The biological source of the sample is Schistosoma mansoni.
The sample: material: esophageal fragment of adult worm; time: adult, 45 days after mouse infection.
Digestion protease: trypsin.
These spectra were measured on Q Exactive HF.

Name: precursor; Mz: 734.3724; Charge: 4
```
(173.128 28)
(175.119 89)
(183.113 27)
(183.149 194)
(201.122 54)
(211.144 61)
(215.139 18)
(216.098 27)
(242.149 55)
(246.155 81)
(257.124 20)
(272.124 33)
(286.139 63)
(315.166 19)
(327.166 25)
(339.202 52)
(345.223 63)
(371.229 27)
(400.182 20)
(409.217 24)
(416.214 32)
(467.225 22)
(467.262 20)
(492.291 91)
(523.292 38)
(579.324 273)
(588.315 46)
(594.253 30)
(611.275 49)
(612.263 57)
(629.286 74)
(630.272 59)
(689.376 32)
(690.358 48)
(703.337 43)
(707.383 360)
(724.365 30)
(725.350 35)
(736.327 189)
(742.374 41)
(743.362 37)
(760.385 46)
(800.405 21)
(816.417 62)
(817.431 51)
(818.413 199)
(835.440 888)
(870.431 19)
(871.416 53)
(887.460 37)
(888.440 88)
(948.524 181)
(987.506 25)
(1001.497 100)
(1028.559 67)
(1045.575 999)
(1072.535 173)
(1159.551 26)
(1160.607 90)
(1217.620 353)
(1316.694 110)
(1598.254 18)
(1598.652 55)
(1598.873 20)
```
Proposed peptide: ATNQRC[+57.0215]ISNTSGSLQVGDPIQQSFVAR - 90%
Theoretical neutral mass: 2933.4414 Da
Error: +6.5 ppm
Cleavages seen: 12 of 26
From protein: ATP synthase-coupling factor 6, mitochondrial (A0A3Q0KUT8)
Organism: Schistosoma mansoni
Assignments: y1 175.12 | y2 246.16 | y3 345.22 | y4 492.29 | y5 579.32 | y6 707.38 | y7 835.44 | y8 948.52 | y9 1045.58 | y9++ 523.29 | y10 1160.61 | y11 1217.62 | y12 1316.69 | y6-H2O 689.38 | y6-NH3 690.36 | y7-H2O 817.43 | y7-NH3 818.41 | y7-H2O++ 409.22 | y9-NH3 1028.56 | int. IS-CO 173.13 | int. IS-H2O 183.11 | int. PI-CO 183.15 | int. IS 201.12 | int. PI 211.14 | int. TN 216.10 | int. LQ 242.15 | int. QQ 257.12 | int. VGD 272.12 | int. ISN 315.17 | int. PIQ 339.20 | int. QVGD 400.18 | int. ISNT 416.21 | int. PIQQ 467.26